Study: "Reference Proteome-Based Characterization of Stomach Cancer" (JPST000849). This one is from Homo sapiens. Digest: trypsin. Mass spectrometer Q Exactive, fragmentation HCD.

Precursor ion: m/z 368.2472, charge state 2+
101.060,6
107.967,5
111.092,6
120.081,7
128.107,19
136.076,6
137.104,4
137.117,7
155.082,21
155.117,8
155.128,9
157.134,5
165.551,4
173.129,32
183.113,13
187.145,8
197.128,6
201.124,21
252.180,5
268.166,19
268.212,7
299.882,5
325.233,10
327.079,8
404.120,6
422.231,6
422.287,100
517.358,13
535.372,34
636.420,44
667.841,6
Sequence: VTLPGLK[+8.0142] (prob. 99%)
Modified residues: a heavy SILAC label on K7
Bonds covered: 6 of 6
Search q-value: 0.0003
Order taken from the database: none
Peaks accounted for: 137.12 = y1-H2O, 155.08 = internal-PG, 155.13 = y1, 173.13 = a2, 183.11 = b2-H2O, 201.12 = b2, 268.17 = internal-LPG, 268.21 = y2, 325.23 = y3, 422.29 = y4, 535.37 = y5, 636.42 = y6